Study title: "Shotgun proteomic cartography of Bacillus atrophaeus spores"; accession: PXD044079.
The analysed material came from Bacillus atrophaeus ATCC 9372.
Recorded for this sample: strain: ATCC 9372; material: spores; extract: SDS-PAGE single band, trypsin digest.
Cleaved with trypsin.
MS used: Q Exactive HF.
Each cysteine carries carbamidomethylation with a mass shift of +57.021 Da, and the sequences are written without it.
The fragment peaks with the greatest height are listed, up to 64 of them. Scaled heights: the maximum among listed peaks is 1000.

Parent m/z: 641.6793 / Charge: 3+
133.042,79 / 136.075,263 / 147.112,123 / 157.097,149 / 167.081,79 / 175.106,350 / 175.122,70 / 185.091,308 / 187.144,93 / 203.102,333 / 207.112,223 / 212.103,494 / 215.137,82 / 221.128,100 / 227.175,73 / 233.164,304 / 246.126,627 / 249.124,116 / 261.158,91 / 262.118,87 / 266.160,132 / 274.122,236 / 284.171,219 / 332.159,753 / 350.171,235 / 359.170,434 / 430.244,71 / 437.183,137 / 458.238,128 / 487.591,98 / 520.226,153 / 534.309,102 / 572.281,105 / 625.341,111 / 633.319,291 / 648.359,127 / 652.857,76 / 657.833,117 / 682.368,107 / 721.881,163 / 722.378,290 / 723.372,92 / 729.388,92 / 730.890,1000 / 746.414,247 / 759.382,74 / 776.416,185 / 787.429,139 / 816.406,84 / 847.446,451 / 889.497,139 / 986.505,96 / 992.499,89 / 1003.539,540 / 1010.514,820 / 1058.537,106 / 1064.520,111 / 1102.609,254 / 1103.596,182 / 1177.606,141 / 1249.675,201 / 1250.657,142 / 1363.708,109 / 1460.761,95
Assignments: 147.112 = y1 | 175.106 = a2 | 185.091 = b2-H2O | 203.102 = b2 | 212.103 = internal PN | 221.128 = internal TF-CO | 233.164 = internal FL-CO | 249.124 = internal TF | 261.158 = internal FL | 262.118 = internal NF | 266.160 = y2-H2O | 284.171 = y2 | 332.159 = b3-H2O | 350.171 = b3 | 359.170 = internal PNF | 458.238 = internal PNFV | 534.309 = y4 | 572.281 = internal PNFVN | 625.341 = y10^2 | 648.359 = y5 | 682.368 = y11^2 | 722.378 = y12-NH3^2 | 730.890 = y12^2 | 759.382 = y6-NH3 | 776.416 = y6 | 787.429 = y13^2 | 889.497 = y7 | 986.505 = y8-NH3 | 1003.539 = y8 | 1102.609 = y9 | 1249.675 = y10 | 1363.708 = y11 | 1460.761 = y12
Top hit: TTFLPNFVNIQNHIHK (near certain)
Modifications: none
Formula: C89H135N25O23
Explained intensity: 58%
Bonds covered: 13 of 15
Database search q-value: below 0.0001
Protein's organism: Bacillus atrophaeus
Measured neutral mass: 1922.016 Da
Residues the ladder does not order: H13-I14